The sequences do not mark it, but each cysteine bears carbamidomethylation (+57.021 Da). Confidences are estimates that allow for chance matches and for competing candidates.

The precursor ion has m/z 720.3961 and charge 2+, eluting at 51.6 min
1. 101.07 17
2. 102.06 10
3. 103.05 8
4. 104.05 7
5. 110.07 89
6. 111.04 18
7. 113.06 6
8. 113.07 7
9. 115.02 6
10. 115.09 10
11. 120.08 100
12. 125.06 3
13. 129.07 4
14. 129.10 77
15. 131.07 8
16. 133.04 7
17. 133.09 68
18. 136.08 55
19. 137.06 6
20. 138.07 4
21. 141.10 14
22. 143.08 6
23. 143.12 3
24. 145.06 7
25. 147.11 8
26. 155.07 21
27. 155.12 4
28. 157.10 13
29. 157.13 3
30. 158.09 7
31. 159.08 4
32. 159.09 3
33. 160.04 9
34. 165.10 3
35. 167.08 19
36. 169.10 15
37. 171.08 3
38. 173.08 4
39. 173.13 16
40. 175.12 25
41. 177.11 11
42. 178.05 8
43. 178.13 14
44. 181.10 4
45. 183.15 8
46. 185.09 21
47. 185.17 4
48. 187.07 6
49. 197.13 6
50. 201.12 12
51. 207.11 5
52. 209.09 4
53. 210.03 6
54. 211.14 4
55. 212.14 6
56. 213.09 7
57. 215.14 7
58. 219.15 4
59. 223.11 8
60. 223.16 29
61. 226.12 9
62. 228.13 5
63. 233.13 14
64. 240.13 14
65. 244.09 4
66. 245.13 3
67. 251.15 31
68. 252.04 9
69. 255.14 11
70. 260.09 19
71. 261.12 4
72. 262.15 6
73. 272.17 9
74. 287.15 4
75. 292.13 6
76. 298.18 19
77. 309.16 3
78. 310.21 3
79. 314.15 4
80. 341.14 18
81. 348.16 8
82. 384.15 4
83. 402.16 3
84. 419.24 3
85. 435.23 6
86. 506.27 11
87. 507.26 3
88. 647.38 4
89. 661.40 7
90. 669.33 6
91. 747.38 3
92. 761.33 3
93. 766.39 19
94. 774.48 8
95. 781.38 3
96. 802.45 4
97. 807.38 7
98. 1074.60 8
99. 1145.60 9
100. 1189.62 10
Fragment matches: {"110.07": "imm. H", "136.08": "imm. Y", "158.09": "y1-NH3", "159.09": "imm. W", "175.12": "y1", "223.16": "a2", "251.15": "b2", "255.14": "y2-NH3", "272.17": "y2", "348.16": "b3-H2O", "435.23": "y3", "661.40": "y5", "774.48": "y6", "1074.60": "y8", "1189.62": "y9"}
Matches:
* HLDNWILLYPR, 99%
Modified residues: none
Calculated mass: 1438.7721 Da
Error: +3.8 ppm
Share of listed intensity explained: 26%
Bond coverage: 7 of 10
Stretches of unproven order: H1-L2, N4-W5

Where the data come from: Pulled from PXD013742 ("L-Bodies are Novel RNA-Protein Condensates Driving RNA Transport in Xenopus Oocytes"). organism=Xenopus laevis. The study isolates L-bodies, RNA-protein condensates involved in RNA localization in Xenopus oocytes, and characterizes their proteome. Cross-linked stage II oocyte lysate was separated by size-exclusion chromatography, and void-volume fraction pools were immunoprecipitated with antibodies against an hnRNP protein or Staufen, or with control IgG, for LC-MS/MS. The sample: material: oocyte lysate, cross-linked, size-exclusion void-volume fractions; time: stage II oocyte. The enzyme used for digestion was trypsin. Instrument | Q Exactive.